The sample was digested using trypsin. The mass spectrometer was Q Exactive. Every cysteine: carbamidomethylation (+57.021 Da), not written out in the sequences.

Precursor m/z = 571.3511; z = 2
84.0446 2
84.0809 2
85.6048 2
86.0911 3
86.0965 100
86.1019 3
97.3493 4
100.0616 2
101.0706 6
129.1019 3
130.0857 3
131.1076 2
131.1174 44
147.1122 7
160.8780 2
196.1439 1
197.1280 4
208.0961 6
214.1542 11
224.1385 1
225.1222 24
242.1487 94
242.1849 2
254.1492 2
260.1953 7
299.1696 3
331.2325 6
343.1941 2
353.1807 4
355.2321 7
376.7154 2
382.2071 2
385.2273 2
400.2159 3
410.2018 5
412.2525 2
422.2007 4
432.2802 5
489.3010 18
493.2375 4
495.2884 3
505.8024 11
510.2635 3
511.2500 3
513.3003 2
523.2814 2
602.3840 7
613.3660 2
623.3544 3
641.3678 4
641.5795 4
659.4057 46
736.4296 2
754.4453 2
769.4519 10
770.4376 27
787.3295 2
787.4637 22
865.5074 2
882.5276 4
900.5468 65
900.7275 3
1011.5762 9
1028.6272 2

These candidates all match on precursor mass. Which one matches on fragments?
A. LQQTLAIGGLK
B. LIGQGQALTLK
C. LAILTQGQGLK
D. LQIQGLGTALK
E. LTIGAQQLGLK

The answer is D, LQIQGLGTALK. Match counts for b and y ions: 5 for A, 4 for B, 3 for C, 11 for D and 3 for E.

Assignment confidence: 0.99
Fragment annotation: 147.11: y1 | 260.20: y2 | 331.23: y3 | 432.28: y4 | 489.30: y5 | 602.38: y6 | 659.41: y7 | 787.46: y8 | 900.55: y9 | 242.15: b2 | 355.23: b3 | 129.10: y1-H2O | 130.09: y1-NH3 | 242.18: y2-H2O | 769.45: y8-H2O | 770.44: y8-NH3 | 385.23: y8-H2O^2 | 1011.58: y10-NH3 | 505.80: y10-H2O^2 | 224.14: b2-H2O | 225.12: b2-NH3 | 523.28: b5-NH3 | 214.15: a2 | 299.17: int. IQG | 343.19: int. LGTA | 412.25: int. IQGL | 84.04: Imm-Q-NH3 | 84.08: Imm-K-NH3 | 86.10: Imm-L/I | 101.07: Imm-Q